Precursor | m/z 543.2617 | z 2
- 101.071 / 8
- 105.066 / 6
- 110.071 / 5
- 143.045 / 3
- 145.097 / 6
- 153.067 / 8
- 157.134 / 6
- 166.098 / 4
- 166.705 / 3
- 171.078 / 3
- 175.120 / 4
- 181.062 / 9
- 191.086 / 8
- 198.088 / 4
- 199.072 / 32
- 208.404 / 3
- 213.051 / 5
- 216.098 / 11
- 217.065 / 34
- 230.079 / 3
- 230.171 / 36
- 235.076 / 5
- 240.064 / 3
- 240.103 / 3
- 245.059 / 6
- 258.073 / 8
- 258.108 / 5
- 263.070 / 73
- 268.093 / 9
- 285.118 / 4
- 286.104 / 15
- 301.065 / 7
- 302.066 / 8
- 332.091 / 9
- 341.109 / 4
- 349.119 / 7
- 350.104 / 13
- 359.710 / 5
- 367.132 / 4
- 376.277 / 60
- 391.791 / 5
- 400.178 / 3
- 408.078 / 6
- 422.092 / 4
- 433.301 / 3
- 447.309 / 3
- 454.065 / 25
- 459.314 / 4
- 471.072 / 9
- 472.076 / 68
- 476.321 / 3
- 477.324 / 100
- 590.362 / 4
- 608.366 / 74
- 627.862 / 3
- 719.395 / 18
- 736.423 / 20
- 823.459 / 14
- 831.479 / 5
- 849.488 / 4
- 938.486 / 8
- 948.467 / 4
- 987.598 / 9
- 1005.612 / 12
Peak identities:
m/z 376.28: y1+ +K[+229.1629]
m/z 477.32: y2+ +T
m/z 608.37: y3+ +M
m/z 736.42: y4+ +Q
m/z 823.46: y5+ +S
m/z 938.49: y6+ +D
m/z 263.07: b2+ +M[+15.9949]D
m/z 350.10: b3+ +S
m/z 459.31: y2-H2O+
m/z 590.36: y3-H2O+
m/z 719.40: y4-NH3+
m/z 359.71: y4-H2O++
m/z 199.07: b2-CH4SO+
m/z 245.06: b2-H2O+
m/z 286.10: b3-CH4SO+
m/z 332.09: b3-H2O+
m/z 235.08: a2+
m/z 198.09: SQ-H2O internal
m/z 216.10: SQ internal
m/z 101.07: immonium Q
m/z 230.17: cleaved tag
Top candidate: M[+15.9949]DSQMTK[+229.1629]
Match confidence: 99%
Other possibilities: nothing close
PTMs: oxidation on M1 and a TMT 6/10/11-plex tag on K7 | Monoisotopic mass: 1084.5096 Da | Explained intensity: 61% | Backbone bonds with an ion: 6 of 6 | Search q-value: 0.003 | From protein: Syntaxin-1B (Stx1b, P61264) | Species: Mus musculus

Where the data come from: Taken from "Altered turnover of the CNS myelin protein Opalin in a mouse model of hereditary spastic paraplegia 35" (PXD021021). Sample organism: Mus musculus. The protease here was trypsin. The mass spectrometer used for acquisition was LTQ Orbitrap Velos. Charge deconvolution was applied to those fragments whose charge was readable.